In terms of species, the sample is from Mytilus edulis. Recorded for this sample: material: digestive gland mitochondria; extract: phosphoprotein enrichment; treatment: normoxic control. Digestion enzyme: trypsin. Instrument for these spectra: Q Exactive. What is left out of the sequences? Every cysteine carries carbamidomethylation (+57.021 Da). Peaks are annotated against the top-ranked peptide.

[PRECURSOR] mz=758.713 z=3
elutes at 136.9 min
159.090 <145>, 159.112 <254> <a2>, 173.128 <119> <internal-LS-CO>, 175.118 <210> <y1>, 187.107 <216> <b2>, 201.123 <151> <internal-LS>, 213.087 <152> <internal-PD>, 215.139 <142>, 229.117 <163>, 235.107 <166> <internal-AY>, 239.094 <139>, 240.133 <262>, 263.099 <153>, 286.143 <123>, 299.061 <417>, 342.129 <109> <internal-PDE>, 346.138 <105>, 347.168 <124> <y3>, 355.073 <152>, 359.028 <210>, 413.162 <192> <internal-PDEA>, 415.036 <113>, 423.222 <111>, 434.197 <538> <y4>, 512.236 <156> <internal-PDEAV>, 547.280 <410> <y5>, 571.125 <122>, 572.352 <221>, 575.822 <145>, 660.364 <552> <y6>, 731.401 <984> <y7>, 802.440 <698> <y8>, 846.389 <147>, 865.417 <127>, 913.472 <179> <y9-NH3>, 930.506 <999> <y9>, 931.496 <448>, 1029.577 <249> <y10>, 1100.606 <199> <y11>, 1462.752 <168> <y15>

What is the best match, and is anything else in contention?
SVNPDEAVAYGAAVQAAILSGDR
Conf.: 0.90

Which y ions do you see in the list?
y1, y3, y4, y5, y6, y7, y8, y9, y10, y11 and y15.